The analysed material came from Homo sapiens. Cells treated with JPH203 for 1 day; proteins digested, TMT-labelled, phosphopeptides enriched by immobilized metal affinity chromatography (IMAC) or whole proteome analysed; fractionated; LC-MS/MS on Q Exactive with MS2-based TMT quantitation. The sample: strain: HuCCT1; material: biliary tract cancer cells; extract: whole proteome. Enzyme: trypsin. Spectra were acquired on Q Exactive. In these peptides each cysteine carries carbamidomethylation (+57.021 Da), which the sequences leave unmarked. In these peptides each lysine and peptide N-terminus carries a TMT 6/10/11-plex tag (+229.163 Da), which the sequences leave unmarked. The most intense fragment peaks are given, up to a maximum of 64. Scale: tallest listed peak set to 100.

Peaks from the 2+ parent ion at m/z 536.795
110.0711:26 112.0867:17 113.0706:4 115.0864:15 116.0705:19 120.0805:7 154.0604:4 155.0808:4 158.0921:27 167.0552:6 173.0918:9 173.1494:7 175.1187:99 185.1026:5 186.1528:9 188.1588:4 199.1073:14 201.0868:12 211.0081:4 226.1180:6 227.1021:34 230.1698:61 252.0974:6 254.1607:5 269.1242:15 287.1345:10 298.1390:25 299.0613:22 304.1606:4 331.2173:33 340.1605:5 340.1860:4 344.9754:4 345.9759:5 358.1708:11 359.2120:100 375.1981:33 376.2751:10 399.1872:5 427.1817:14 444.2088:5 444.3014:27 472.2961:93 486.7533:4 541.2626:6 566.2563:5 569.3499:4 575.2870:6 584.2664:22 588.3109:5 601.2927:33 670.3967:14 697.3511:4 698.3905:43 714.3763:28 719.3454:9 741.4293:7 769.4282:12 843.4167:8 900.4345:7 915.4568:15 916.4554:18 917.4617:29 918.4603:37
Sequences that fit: {"EPLEAER": 0.55, "ELPEAER": 0.40}
Neutral mass: 1071.575 Da
Assigned peaks for the leading candidate:
* 175.1187 = y1
* 304.1606 = y2
* 375.1981 = y3
* 714.3763 = y6
* 359.2120 = b1
* 569.3499 = b3
* 698.3905 = b4
* 769.4282 = b5
* 158.0921 = y1-NH3
* 287.1345 = y2-NH3
* 358.1708 = y3-NH3
* 697.3511 = y6-NH3
* 331.2173 = a1
* 670.3967 = a4
* 741.4293 = a5
* 340.1860 = internal PLE
* 112.0867 = imm. R-NH3
* 230.1698 = intact tag